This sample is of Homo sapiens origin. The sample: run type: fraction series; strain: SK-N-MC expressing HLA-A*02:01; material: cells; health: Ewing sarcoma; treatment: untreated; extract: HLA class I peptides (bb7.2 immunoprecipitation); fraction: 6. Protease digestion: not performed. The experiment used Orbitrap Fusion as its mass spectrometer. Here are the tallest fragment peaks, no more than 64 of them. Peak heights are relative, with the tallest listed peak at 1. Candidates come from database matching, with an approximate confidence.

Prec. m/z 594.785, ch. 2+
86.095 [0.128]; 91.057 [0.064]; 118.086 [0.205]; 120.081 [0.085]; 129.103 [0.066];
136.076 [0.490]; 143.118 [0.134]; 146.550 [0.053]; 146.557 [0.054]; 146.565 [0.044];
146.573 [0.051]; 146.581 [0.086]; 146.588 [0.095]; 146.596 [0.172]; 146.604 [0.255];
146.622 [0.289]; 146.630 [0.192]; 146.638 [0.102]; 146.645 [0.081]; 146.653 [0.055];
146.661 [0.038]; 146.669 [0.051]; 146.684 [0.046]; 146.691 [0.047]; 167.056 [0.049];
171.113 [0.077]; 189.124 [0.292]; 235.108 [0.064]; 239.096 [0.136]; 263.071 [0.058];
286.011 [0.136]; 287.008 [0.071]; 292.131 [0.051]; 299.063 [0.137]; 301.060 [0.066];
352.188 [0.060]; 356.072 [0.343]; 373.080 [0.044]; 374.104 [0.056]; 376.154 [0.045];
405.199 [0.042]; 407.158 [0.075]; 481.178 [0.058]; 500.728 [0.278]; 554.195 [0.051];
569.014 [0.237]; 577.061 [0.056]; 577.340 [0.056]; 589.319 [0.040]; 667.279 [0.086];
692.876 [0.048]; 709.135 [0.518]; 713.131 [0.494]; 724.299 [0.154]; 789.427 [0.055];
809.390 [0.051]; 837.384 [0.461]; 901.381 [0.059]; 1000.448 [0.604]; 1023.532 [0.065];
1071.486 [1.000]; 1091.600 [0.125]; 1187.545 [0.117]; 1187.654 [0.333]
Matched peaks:
y1 +V	118.086
y2 +A	189.124
y3 +Y	352.188
b6	724.299
b7 +I	837.384
b8 +Y	1000.448
b8²⁺	500.728
b9 +A	1071.486
y2-H2O	171.113
a7	809.390
immonium L/I	86.095
immonium Y	136.076
ID: EMGKDYIYAV 60%; alternatively AVYQDM[+15.9949]IYAV 20%; alternatively AYSPTM[+15.9949]GLYLG 10%
The evidence is split between these peptides.